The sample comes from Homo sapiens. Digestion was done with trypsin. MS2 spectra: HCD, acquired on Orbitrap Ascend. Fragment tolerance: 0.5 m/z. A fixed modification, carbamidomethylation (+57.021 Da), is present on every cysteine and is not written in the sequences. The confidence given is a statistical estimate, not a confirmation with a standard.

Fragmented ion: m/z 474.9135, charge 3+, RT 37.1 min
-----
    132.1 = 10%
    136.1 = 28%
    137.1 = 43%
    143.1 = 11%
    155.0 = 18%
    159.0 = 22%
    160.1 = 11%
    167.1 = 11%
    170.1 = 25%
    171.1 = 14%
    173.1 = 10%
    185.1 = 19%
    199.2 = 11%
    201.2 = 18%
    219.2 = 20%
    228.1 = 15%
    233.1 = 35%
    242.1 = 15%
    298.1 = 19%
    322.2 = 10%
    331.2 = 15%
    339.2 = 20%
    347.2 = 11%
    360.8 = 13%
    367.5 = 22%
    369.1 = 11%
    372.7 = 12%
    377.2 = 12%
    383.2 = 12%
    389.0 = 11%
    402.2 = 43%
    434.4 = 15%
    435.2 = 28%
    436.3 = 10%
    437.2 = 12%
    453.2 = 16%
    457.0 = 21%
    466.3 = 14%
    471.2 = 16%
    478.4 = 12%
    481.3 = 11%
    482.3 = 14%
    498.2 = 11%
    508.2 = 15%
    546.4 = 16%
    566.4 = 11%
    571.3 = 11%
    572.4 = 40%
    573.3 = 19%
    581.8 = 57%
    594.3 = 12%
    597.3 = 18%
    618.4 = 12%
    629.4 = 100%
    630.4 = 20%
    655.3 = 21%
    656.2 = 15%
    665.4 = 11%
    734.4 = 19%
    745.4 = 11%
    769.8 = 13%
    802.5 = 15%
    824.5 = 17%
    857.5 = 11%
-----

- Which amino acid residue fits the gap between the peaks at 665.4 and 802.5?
  The step is 137.1; histidine (H) has residue mass 137.1 and matches it.

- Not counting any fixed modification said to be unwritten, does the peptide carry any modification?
  Yes. Reportable: a heavy SILAC label on K12.

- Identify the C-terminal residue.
  Lysine, K.

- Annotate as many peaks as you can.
    155.0 y1 +K(+8.01)
  242.1 y2 +S
  339.2 y3 +P
  453.2 y4 +N
  566.4 y5 +I
  665.4 y6 +V
  802.5 y7 +H
  402.2 y7++
  546.4 y9++ +EC
  581.8 y10++ +A
  655.3 y11++ +F
  857.5 b7
  137.1 y1-H2O
  435.2 y4-H2O
  233.1 a2
  436.3 y4-H2O M+1

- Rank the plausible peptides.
  - LFAECHVINPSK(+8.01) (firm, 99%)

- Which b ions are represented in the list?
  b7.

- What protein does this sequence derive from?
  E3 ubiquitin-protein ligase ARIH1 (ARIH1, Q9Y4X5), residues 157 to 168.

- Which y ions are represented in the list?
  y1, y2, y3, y4, y5, y6, y7, y9, y10 and y11.

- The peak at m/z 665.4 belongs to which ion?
  The peak at m/z 665.4 belongs to y6, i.e. the last 6 residues (VINPSK), charge 1+.